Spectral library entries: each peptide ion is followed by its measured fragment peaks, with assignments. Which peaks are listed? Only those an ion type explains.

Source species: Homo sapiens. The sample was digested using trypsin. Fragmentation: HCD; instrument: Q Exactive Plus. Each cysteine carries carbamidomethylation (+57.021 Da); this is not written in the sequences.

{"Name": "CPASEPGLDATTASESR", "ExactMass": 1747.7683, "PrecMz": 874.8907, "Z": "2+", "mzs": [258.090, 262.150, 329.127, 398.149, 416.158, 527.192, 545.201, 602.790, 822.393, 865.886, 866.382, 937.416, 1107.531, 1204.579, 1333.625, 1420.655], "intensities": [3, 6, 25, 7, 10, 20, 21, 11, 9, 6, 10, 9, 5, 100, 8, 12], "annotation": ["b2", "y2", "b3", "b4-H2O", "b4", "b5-H2O", "b5", "y12²⁺", "y8", "precursor-H2O²⁺", "precursor-NH3²⁺", "y9", "y11", "y12", "y13", "y14"]}
Chance of being right: 0.99

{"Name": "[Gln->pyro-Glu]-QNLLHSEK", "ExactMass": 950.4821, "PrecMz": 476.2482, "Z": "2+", "mzs": [84.045, 84.081, 86.097, 102.055, 110.071, 129.102, 130.086, 147.113, 199.180, 227.175, 311.172, 339.165, 363.188, 467.735, 482.230, 500.245, 613.325], "intensities": [23, 41, 100, 18, 27, 44, 23, 30, 8, 10, 14, 17, 24, 8, 12, 34, 12], "annotation": ["a1", "imm. K-NH3", "imm. L/I", "imm. E", "imm. H", "y1-H2O", "y1-NH3", "y1", "internal-LL-CO", "internal-LL", "a3", "b3", "y3", "precursor-NH3²⁺", "y4-H2O", "y4", "y5"]}
Chance of being right: 0.99